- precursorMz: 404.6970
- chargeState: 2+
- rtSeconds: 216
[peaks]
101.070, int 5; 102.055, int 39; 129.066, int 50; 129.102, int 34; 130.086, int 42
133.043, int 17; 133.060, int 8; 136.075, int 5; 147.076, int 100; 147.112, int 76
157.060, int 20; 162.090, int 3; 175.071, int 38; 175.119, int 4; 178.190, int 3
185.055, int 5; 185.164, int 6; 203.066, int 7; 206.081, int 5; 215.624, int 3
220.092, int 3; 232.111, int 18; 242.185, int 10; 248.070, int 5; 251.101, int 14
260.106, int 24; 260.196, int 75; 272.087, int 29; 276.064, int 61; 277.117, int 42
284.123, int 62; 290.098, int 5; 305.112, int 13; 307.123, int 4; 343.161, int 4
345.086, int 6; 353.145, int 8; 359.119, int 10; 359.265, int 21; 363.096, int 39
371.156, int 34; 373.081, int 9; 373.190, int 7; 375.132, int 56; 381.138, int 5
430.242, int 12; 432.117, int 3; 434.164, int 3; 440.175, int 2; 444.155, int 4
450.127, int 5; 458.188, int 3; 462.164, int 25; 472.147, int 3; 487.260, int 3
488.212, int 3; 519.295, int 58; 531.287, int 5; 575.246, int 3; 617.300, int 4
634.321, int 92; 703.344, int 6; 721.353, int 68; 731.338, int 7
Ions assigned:
ion	m/z
y1	147.112
y2	260.196
y3	359.265
y4	519.295
y5	634.321
y6	721.353
b2	175.071
b3	290.098
b4	450.127
y1-H2O	129.102
y1-NH3	130.086
y2-H2O	242.185
y5-NH3	617.300
y6-H2O	703.344
b2-H2O	157.060
b3-H2O	272.087
b4-H2O	432.117
a2	147.076
int(SD-H2O)	185.055
int(SD)	203.066
int(C(+57.02)V-CO)	232.111
int(DC(+57.02)-CO)	248.070
int(C(+57.02)V)	260.106
int(DC(+57.02))	276.064
int(SDC(+57.02)-H2O)	345.086
int(SDC(+57.02))	363.096
int(C(+57.02)VI)	373.190
int(DC(+57.02)V)	375.132
int(SDC(+57.02)V)	462.164
int(DC(+57.02)VI)	488.212
immonium C(cam)	133.043
Peptide call: SSDC(+57.02)VIK (moderate); or SSDC(+57.02)VLK (very weak)
Measured neutral mass: 807.379 Da

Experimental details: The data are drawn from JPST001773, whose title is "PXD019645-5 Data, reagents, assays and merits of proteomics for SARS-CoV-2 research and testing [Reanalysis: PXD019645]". Deep-scale proteomes of cell line models used in SARS-CoV-2 research (Calu-3, Caco-2, ACE2-transfected A549, Vero E6) and proteome changes upon viral infection of Vero E6 cells, reanalysed here. Cleaved with trypsin. Analysis was carried out on Orbitrap Fusion Lumos.